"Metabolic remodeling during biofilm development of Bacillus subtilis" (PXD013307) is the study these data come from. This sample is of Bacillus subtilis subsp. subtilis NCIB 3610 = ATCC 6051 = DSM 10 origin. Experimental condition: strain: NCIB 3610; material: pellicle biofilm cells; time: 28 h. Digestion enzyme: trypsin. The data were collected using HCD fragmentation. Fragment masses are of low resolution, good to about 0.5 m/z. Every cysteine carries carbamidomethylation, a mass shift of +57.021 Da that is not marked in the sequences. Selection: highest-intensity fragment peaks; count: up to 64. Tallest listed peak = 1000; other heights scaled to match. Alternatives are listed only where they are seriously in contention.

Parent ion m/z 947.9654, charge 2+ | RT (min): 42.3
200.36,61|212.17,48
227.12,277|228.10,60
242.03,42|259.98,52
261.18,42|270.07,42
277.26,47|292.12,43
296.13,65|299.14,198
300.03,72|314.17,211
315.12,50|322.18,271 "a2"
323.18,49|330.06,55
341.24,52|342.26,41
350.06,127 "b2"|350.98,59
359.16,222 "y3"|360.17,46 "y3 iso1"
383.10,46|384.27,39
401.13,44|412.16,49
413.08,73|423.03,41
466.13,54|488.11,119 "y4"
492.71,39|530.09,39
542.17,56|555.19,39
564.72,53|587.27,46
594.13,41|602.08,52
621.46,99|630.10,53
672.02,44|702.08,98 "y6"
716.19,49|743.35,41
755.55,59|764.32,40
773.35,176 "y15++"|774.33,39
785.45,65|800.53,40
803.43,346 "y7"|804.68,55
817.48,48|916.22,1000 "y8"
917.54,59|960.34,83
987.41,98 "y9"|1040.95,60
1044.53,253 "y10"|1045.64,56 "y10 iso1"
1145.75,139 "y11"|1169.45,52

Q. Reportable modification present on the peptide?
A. No modification to report.

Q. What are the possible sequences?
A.
- YWPESSTGAITTIEPSR	very strong, 99%

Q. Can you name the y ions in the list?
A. y3, y4, y6, y7, y8, y9, y10, y11 and y15.

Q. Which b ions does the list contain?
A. b2.